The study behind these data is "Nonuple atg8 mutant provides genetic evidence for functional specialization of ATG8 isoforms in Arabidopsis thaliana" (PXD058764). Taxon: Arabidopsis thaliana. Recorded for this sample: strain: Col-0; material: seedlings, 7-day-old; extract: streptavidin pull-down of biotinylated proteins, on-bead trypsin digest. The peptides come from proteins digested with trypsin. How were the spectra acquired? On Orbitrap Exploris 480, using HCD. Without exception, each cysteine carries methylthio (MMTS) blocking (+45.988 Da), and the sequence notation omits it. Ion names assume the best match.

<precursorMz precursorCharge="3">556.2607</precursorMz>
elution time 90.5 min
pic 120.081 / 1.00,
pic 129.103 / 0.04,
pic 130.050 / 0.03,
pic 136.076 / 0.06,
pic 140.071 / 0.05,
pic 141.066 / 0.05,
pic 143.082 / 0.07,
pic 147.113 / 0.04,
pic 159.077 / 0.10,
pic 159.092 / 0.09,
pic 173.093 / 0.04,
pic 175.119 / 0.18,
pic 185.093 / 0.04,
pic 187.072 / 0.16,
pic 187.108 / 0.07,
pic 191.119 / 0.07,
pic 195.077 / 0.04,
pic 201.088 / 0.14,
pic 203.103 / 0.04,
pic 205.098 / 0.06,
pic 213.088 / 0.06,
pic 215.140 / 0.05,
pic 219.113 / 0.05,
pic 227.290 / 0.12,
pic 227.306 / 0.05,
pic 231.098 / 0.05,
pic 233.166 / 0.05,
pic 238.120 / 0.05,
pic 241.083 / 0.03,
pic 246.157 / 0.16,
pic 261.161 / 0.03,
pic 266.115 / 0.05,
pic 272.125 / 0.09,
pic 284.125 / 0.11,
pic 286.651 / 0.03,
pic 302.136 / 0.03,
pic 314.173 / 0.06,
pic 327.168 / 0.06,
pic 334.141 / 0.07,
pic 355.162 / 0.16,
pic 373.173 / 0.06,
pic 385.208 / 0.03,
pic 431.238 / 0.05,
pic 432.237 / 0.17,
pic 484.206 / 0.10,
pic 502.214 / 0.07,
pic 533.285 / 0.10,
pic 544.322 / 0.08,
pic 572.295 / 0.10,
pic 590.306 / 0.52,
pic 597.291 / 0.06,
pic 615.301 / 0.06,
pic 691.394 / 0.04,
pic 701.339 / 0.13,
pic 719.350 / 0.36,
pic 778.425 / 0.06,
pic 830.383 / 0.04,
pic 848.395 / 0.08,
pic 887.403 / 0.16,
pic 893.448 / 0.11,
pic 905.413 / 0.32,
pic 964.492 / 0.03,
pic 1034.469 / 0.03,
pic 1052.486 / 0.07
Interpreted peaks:
immonium F: 120.081
internal GT-H2O: 141.066
internal AA: 143.082
internal GT: 159.077
immonium W: 159.092
internal TA: 173.093
y1+: 175.119
internal GE: 187.072
internal AE: 201.088
a2+: 203.103
internal FG: 205.098
b2-H2O+: 213.088
b2+: 231.098
internal LF-CO: 233.166
y2+: 246.157
internal LF: 261.161
internal AAE: 272.125
b3-H2O+: 284.125
y5-H2O++: 286.651
b3+: 302.136
internal AEL: 314.173
internal FGE: 334.141
b4-H2O+: 355.162
b4+: 373.173
internal AAEL: 385.208
y3+: 432.237
b5-H2O+: 484.206
b5+: 502.214
y4+: 533.285
y5-H2O+: 572.295
y5+: 590.306
b6-H2O+: 597.291
b6+: 615.301
y6-H2O+: 701.339
y6+: 719.350
y7-H2O+: 830.383
y7+: 848.395
y8-H2O+: 887.403
y8+: 905.413
y9-H2O+: 1034.469
y9+: 1052.486
Match: ETAAELFGEEGTWAR, 0.99
Mods: none | Chemical formula: C73H107N19O26 | Theoretical neutral mass: 1665.7635 Da | Mass error: -1.9 ppm | Share of listed intensity explained: 81% | Backbone bonds with an ion: 13 of 14 | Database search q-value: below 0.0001 | Neutral mass: 1665.760 Da